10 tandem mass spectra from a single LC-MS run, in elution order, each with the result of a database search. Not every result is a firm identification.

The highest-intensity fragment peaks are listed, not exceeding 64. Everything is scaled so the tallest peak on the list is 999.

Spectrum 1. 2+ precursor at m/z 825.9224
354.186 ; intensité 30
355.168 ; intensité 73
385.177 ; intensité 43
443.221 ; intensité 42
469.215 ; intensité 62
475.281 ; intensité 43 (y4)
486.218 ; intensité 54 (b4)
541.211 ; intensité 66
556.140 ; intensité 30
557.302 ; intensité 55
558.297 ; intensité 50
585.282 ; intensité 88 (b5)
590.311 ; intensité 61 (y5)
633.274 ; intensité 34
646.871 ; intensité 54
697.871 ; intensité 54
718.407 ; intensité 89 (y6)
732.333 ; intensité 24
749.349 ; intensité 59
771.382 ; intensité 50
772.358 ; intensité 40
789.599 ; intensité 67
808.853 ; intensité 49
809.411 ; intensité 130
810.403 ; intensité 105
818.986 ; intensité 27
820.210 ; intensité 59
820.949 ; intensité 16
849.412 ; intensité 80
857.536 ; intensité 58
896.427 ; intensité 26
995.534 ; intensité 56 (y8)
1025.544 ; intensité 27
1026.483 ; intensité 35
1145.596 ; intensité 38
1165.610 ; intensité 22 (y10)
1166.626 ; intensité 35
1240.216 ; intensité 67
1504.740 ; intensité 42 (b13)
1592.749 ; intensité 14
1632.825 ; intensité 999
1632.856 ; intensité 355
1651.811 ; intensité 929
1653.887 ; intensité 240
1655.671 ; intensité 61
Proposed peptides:
#1 QEIDVANYKDQTVK [good]
Matched intensity: 10%; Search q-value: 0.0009; Source protein: Outer membrane cobalamin receptor protein (SAMN05444388_102490, A0A1M5JE59)

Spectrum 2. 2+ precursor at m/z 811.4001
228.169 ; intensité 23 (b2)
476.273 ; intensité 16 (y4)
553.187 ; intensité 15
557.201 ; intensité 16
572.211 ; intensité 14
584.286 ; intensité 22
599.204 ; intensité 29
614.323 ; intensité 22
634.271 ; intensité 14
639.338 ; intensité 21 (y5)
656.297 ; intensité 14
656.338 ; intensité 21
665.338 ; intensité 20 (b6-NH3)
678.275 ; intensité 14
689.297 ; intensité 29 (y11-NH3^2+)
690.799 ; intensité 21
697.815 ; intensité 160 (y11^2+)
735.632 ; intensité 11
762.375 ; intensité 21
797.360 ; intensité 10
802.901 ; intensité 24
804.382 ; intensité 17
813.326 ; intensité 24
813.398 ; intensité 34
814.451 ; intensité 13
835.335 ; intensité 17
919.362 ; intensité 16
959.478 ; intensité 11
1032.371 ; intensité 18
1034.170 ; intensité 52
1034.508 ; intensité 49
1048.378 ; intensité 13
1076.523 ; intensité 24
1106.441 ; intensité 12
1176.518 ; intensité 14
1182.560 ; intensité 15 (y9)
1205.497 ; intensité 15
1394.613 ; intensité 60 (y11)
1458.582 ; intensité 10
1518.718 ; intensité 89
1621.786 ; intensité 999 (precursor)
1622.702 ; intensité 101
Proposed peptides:
#1 VKPDQNDWYETVK [good]
Matched intensity: 63%; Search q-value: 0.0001

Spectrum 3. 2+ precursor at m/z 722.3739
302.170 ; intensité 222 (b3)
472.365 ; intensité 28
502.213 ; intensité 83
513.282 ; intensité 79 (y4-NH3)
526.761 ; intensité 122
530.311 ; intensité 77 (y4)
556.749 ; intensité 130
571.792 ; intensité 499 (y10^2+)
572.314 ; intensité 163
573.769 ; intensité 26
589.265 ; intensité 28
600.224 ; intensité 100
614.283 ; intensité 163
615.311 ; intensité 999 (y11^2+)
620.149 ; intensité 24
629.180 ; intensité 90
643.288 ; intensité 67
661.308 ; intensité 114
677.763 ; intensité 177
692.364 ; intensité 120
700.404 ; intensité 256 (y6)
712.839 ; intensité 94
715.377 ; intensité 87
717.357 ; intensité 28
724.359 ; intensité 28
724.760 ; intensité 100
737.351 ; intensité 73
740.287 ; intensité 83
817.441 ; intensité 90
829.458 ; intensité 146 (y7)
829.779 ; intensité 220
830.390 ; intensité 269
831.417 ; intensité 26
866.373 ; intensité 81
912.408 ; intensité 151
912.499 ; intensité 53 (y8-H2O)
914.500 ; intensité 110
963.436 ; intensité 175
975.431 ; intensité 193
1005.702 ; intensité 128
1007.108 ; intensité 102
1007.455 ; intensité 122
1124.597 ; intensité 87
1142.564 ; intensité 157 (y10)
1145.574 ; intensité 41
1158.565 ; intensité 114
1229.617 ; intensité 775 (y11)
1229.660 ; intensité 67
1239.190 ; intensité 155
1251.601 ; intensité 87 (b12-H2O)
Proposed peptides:
#1 TISPDTEGINQLR [good]
Matched intensity: 45%; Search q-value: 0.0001; Source protein: PIN domain-containing protein (Fjoh_3658, A5FDQ3)

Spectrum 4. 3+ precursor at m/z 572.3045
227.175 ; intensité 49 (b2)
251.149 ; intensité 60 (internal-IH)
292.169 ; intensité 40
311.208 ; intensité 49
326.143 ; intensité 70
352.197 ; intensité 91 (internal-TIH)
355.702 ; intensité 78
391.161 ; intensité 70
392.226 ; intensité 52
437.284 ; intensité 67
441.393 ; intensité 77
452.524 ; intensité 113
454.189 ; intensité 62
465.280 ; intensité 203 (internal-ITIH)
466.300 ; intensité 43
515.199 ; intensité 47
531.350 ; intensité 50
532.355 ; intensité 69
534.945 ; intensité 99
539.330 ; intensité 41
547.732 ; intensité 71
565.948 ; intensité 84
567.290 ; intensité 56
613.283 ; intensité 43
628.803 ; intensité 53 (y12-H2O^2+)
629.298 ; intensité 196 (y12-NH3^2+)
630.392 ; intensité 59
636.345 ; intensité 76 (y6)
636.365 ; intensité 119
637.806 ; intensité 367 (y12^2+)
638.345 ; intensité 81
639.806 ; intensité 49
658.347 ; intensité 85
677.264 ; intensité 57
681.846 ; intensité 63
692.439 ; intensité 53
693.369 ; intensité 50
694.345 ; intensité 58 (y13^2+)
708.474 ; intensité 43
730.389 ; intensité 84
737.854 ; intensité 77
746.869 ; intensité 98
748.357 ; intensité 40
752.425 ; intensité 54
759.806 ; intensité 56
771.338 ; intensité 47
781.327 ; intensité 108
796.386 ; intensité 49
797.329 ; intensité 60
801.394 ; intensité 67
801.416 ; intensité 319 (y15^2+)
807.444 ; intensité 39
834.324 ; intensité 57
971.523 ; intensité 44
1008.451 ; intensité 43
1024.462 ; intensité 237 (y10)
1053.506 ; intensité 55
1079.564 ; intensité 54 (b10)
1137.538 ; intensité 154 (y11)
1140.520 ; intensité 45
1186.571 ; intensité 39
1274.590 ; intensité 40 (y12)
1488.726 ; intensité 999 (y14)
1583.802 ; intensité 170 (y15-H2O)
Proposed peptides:
#1 IITIHLGNGC[Carbamidomethyl]SMTAVK [good]
Matched intensity: 51%; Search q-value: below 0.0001; Source protein: Acetate kinase (ackA, A5FE24)

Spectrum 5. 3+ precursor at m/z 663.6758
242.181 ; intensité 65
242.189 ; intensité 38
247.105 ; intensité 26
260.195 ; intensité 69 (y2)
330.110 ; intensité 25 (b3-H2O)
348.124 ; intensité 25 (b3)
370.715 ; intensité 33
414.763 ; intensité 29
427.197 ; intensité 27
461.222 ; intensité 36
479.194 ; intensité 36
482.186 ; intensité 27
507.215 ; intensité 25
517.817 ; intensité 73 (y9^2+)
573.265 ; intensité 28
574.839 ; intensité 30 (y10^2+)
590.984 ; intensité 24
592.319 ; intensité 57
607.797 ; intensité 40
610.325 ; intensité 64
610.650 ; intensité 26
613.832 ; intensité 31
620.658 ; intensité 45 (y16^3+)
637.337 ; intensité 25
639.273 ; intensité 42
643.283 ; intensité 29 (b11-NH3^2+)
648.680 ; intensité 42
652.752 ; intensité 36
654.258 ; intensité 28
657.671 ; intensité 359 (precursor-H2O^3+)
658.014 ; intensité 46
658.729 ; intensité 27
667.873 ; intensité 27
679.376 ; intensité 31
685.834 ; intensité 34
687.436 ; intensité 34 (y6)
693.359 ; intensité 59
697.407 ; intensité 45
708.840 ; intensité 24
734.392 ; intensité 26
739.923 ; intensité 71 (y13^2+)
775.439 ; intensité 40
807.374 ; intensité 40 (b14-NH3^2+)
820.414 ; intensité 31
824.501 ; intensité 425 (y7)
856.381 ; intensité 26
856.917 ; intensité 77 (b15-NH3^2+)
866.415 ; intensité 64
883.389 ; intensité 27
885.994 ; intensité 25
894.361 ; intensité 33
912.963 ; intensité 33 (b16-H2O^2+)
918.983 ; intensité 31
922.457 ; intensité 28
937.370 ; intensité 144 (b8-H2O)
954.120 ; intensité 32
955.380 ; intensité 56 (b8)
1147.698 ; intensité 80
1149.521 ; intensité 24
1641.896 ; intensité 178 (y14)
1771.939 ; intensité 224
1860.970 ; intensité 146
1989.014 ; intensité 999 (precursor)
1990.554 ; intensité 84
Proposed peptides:
#1 ESMYSDKNPLHLTNVLK [good]
Matched intensity: 58%; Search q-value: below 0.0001; Source protein: DUF983 domain-containing protein (SAMN05444388_10137, A0A1M6RZV6)

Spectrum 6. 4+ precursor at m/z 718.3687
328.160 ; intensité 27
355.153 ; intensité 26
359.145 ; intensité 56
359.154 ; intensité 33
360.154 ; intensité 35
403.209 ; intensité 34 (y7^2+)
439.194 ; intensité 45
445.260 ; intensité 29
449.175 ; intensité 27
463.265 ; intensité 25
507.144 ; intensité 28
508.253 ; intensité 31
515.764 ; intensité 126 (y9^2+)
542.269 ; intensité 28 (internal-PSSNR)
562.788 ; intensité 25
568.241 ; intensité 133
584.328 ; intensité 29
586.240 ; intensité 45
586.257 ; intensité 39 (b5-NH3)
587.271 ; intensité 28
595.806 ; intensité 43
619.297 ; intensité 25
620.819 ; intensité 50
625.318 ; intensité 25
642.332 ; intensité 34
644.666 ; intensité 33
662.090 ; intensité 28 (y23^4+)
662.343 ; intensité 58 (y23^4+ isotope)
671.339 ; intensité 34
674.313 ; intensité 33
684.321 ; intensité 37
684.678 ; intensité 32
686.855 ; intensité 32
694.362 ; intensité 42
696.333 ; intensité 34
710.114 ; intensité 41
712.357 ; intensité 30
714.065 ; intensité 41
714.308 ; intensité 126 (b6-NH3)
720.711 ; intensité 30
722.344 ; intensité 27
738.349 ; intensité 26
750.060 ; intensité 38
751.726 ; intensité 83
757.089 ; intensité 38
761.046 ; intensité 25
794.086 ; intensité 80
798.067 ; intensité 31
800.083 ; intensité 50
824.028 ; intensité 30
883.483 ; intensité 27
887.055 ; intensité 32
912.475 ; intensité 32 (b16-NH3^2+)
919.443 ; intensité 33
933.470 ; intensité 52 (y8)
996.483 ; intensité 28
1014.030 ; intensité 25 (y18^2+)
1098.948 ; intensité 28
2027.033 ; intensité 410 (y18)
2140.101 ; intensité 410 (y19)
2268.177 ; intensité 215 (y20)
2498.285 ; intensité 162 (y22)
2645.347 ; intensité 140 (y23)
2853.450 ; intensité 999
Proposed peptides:
#1 QPFTEQLPSSNRVPMKPQEVDAPFK [good]
Matched intensity: 40%; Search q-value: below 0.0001; Source protein: Chromosomal replication initiator protein DnaA (dnaA, A0A1J7BZ45)

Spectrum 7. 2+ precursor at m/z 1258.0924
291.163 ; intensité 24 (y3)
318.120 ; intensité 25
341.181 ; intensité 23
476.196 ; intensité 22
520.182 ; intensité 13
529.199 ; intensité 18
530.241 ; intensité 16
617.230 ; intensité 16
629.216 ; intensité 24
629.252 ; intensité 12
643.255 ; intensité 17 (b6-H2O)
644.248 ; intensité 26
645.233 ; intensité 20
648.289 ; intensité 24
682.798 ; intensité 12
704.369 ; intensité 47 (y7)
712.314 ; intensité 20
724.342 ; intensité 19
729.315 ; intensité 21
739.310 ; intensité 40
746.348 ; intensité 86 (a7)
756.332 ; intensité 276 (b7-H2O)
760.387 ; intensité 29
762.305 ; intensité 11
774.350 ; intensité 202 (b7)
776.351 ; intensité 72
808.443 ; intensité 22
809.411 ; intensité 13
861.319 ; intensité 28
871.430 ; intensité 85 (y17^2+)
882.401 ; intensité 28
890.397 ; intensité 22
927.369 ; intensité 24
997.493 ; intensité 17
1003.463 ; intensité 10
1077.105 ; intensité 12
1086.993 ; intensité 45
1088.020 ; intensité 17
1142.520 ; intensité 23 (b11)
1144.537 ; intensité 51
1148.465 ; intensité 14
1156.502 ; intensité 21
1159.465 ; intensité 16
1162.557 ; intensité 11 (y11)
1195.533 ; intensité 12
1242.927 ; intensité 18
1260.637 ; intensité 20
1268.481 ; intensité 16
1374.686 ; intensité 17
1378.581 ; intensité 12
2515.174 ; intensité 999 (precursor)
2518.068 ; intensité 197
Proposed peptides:
#1 DNIC[Carbamidomethyl]GTIPPSSPNVTEEWVGASGK [tentative]

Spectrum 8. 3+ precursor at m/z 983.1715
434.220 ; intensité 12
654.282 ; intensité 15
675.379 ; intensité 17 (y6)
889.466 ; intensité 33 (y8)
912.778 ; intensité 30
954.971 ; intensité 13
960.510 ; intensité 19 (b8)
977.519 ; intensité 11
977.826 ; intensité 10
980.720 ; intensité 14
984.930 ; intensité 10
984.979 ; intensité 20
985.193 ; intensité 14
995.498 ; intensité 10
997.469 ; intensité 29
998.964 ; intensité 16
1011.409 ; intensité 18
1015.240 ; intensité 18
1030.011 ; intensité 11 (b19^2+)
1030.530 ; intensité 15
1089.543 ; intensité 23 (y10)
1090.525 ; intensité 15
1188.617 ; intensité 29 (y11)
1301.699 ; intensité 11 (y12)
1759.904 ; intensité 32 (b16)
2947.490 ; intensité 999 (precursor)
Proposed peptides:
#1 LVKDKFDNGLADTNDLVEADVEQLSAK [tentative]

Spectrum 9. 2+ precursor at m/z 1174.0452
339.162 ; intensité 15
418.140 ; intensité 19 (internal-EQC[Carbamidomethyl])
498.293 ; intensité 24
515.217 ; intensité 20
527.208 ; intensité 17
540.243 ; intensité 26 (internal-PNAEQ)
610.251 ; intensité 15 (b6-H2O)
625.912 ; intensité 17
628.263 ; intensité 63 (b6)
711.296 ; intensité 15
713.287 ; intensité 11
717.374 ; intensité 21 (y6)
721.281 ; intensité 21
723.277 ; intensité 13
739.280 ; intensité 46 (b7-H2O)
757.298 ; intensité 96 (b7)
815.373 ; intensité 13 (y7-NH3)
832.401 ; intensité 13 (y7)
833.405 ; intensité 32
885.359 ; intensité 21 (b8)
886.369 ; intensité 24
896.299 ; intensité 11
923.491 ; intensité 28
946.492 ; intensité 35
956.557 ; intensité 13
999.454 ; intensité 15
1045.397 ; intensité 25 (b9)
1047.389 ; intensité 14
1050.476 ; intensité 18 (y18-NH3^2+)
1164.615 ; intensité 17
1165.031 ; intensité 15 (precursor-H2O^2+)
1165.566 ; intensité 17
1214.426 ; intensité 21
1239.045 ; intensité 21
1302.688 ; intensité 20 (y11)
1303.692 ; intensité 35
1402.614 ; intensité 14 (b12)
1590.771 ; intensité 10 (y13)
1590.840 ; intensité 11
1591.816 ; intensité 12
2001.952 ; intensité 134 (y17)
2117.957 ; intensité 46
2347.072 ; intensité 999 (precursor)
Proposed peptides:
#1 TEDPNAEQC[Carbamidomethyl]PFLIDEDNVLK [good]
Matched intensity: 76%; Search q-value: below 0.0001

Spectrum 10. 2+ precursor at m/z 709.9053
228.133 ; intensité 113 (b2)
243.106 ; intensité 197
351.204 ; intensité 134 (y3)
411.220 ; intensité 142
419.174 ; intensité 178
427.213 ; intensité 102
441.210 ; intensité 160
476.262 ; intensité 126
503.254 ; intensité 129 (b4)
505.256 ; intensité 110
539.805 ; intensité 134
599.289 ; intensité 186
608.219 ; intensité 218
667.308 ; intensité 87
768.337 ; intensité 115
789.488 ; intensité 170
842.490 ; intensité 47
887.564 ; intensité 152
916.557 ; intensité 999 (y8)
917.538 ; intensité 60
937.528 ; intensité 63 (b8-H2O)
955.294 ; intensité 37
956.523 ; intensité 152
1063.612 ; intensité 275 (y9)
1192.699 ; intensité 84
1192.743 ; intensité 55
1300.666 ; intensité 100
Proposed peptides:
#1 LNQFPLEILGFK [good]
Matched intensity: 40%; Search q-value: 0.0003; Source protein: Leucine Rich repeat-containing protein (SAMN05444388_101723, A0A1M5H6S5)

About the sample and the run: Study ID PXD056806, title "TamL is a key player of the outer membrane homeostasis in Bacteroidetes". The sample comes from Flavobacterium johnsoniae. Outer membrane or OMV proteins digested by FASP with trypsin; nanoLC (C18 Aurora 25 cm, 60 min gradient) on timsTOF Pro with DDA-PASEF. Experimental condition: medium: CYE medium. The digest was prepared with trypsin. The instrument in this experiment was timsTOF Pro.